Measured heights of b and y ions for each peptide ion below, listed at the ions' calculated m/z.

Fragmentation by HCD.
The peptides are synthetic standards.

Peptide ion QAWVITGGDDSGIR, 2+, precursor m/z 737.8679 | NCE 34
175.119	175	y1
200.103	264	b2
288.203	22	y2
345.224	27	y3
386.182	536	b3
432.257	533	y4
485.251	78	b4
547.283	311	y5
719.332	128	y7
776.353	539	y8
877.401	950	y9
990.485	999	y10
1089.553	490	y11
1275.633	297	y12
1346.670	27	y13

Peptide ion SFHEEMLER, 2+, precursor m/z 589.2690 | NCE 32
175.119	166	y1
235.108	30	b2
304.162	34	y2
372.167	198	b3
417.246	45	y3
472.219	999	y7(2+)
501.209	57	b4
502.213	21	b8(2+)
545.753	56	y8(2+)
548.286	115	y4
630.252	37	b5
677.329	298	y5
761.292	15	b6
806.371	563	y6
943.430	209	y7
1003.419	6	b8

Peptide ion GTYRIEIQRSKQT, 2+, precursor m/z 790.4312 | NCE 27
376.219	222	y3
463.251	163	y4
478.241	657	b4
559.309	466	b9(2+)
602.825	389	b10(2+)
666.873	918	b11(2+)
711.397	209	y11(2+)
720.367	779	b6
730.902	999	b12(2+)
747.411	438	y6
860.495	841	y7
961.510	235	b8
989.537	372	y8

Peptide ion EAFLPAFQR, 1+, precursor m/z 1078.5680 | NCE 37
175.119	681	y1
201.087	999	b2
303.178	111	y2
348.155	789	b3
450.246	117	y3
461.239	165	b4
521.283	48	y4
558.292	166	b5
618.336	434	y5
731.420	112	y6
878.488	39	y7
949.525	260	y8

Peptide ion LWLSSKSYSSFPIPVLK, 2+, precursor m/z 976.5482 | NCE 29
147.113	70	y1
260.197	215	y2
300.171	513	b2
413.255	126	b3
456.318	999	y4
500.287	47	b4
666.455	285	y6
683.392	33	y12(2+)
715.414	42	b6
770.424	104	y14(2+)
802.446	77	b7
813.523	58	y7
826.967	201	y15(2+)
900.555	68	y8
920.006	60	y16(2+)
965.509	77	b8
987.587	100	y9
1052.541	44	b9
1139.573	43	b10
1150.651	91	y10
1237.683	348	y11
1286.642	118	b11
1365.778	75	y12
1452.810	91	y13
1496.778	207	b13
1539.842	167	y14
1652.926	53	y15

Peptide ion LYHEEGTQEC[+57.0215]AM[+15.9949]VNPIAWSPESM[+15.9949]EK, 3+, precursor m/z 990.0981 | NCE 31
147.113	50	y1
212.099	63	y3(2+)
277.155	22	b2
368.663	38	y6(2+)
414.214	174	b3
423.191	87	y3
479.717	32	b8(2+)
510.223	258	y4
543.256	151	b4
544.238	128	b9(2+)
624.253	149	b10(2+)
639.265	33	y5
645.805	235	y11(2+)
659.772	293	b11(2+)
672.299	574	b5
702.827	30	y12(2+)
729.320	48	b6
733.290	354	b12(2+)
736.318	999	y6
782.824	76	b13(2+)
823.350	773	y7
830.368	136	b7
839.845	140	b14(2+)
888.372	58	b15(2+)
941.413	34	y16(2+)
958.427	214	b8
1009.430	679	y8
1080.467	763	y9
1087.469	271	b9
1193.551	126	y10
1247.500	156	b10
1290.604	653	y11
1318.537	260	b11
1404.646	177	y12
1465.572	167	b12
1503.715	43	y13
1564.641	110	b13
1678.684	165	b14

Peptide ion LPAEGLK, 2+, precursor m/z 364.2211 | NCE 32
147.113	269	y1
211.144	52	b2
260.197	64	y2
282.181	15	b3
307.679	999	y6(2+)
317.218	314	y3
411.224	6	b4
446.261	280	y4
468.245	126	b5
517.298	770	y5
614.351	787	y6

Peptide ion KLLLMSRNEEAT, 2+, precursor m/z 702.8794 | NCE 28
120.066	149	y1
191.103	103	y2
242.186	261	b2
320.145	17	y3
355.270	294	b3
449.188	15	y4
468.354	216	b4
478.789	14	b8(2+)
543.310	150	b9(2+)
582.290	14	y10(2+)
607.832	744	b10(2+)
643.350	999	b11(2+)
686.427	22	b6
719.332	66	y6
806.364	366	y7
842.528	32	b7
937.404	573	y8
956.571	17	b8
1050.488	584	y9
1085.614	50	b9
1163.573	747	y10
1214.656	87	b10
1276.657	279	y11